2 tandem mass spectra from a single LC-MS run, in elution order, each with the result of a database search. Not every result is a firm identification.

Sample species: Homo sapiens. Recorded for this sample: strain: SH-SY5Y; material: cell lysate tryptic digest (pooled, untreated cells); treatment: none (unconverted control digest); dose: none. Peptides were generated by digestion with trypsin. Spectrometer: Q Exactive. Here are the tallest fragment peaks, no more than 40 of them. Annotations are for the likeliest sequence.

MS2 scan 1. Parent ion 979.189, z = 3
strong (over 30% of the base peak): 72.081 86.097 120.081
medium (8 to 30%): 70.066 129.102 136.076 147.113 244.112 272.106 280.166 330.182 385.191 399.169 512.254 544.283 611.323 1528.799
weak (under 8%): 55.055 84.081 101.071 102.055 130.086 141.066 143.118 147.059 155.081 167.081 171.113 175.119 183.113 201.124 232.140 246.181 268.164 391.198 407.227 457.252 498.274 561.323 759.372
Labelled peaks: 147.113 is y1, 246.181 is y2, 561.323 is y5, 1528.799 is y14, 171.113 is b2, 391.198 is b4, 611.323 is b11²⁺, 129.102 is y1-H2O, 130.086 is y1-NH3, 143.118 is a2, 183.113 is int LS-H2O, 201.124 is int LS, 244.112 is int PC(pam)-CO, 272.106 is int PC(pam), 385.191 is int PC(pam)I, 498.274 is int PC(pam)IL, 70.066 is imm. P, 72.081 is imm. V, 84.081 is imm. K-NH3, 86.097 is imm. L/I, 101.071 is imm. Q, 120.081 is imm. F, 136.076 is imm. Y
Likeliest peptide: GLYGIKDDVFLSVPC(pam)ILGQN(deam)GISDLVK, probability 60%

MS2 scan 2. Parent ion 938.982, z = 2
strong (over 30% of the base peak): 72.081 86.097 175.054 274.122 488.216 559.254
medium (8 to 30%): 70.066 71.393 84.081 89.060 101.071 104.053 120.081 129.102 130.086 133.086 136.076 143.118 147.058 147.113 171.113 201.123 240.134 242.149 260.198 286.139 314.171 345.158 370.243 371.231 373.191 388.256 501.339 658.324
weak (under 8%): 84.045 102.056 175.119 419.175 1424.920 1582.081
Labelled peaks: 147.113 is y1, 260.198 is y2, 388.256 is y3, 501.339 is y4, 175.054 is b1, 274.122 is b2, 373.191 is b3, 488.216 is b4, 559.254 is b5, 658.324 is b6, 129.102 is y1-H2O, 130.086 is y1-NH3, 370.243 is y3-H2O, 371.231 is y3-NH3, 147.058 is a1, 143.118 is int AV-CO, 171.113 is int AV, 242.149 is int LQ, 286.139 is int VDA, 314.171 is int VVD, 72.081 is imm. V, 84.045 is imm. Q-NH3, 84.081 is imm. K-NH3, 86.097 is imm. L/I, 101.071 is imm. Q, 104.053 is imm. M
Likeliest peptide: (carb)-MVVDAVMMLDDLLQLK, probability 90%
Calculated mass: 1875.9508 Da | Bond coverage: 10 of 15 | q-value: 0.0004